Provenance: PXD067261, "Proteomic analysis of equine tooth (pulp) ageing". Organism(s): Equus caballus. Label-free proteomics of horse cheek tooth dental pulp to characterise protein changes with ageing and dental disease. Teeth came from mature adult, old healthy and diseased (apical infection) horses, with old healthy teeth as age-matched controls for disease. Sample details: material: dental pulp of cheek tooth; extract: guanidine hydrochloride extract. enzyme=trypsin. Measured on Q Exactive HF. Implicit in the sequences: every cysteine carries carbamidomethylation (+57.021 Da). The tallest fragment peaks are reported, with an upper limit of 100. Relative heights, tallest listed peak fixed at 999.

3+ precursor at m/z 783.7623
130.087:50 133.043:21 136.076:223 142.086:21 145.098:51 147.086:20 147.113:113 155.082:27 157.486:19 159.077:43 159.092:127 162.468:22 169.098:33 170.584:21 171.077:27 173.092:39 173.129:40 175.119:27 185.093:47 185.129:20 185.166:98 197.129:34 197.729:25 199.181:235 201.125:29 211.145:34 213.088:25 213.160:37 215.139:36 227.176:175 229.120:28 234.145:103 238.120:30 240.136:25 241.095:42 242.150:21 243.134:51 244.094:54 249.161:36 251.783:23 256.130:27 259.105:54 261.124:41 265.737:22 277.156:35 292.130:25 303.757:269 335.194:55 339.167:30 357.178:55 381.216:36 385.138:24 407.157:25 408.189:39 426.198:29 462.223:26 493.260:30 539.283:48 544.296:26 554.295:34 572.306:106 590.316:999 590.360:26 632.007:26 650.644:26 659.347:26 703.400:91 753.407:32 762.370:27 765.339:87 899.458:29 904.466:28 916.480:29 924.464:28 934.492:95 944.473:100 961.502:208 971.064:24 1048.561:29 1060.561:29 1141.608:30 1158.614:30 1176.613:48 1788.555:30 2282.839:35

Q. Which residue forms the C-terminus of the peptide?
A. K = lysine.

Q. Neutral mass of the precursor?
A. 2348.265 Da, where the mass equals 3 times (m/z − 1.00728).

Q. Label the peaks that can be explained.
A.
| m/z | ion |
|---|---|
| 130.087 | y1-NH3 |
| 136.076 | Imm-Y |
| 147.113 | y1 |
| 155.082 | internal PG |
| 159.077 | internal GT |
| 159.092 | y3-H2O 2+ |
| 173.129 | internal SL-CO |
| 185.166 | internal LV-CO |
| 197.129 | internal LT-H2O |
| 199.181 | a2 |
| 201.125 | internal SL |
| 211.145 | internal LP |
| 213.160 | internal LV |
| 215.139 | internal LT |
| 227.176 | b2 |
| 229.120 | internal LD |
| 234.145 | y2 |
| 238.120 | internal PGT-H2O |
| 241.095 | internal GNS-H2O |
| 243.134 | internal LE |
| 244.094 | internal DQ |
| 249.161 | internal YL-CO |
| 256.130 | internal PGT |
| 259.105 | internal GNS |
| 277.156 | internal YL |
| 292.130 | internal QY |
| 335.194 | y3 |
| 357.178 | internal LDQ |
| 407.157 | internal DQY |
| 493.260 | y5 |
| 572.306 | y6-H2O |
| 590.316 | y6 |
| 703.400 | y7 |
| 753.407 | b7-H2O |
| 904.466 | y9 |
| 916.480 | b8-H2O |
| 934.492 | b8 |
| 944.473 | y10-NH3 |
| 961.502 | y10 |
| 1060.561 | y11 |
| 1158.614 | b10-H2O |
| 1176.613 | b10 |

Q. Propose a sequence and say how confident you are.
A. ILTSLDQYLELVGNSLPGTTSK
Certainty: 0.99
Next best: nothing close

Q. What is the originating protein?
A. Protein Niban 2 (NIBAN2, A0A9L0SAP2), residues 198 to 219.

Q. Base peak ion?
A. Ion: y6. m/z: 590.316. Corresponds to the last 6 residues (PGTTSK), charge 1+.

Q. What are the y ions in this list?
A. y1, y2, y3, y5, y6, y7, y9, y10 and y11.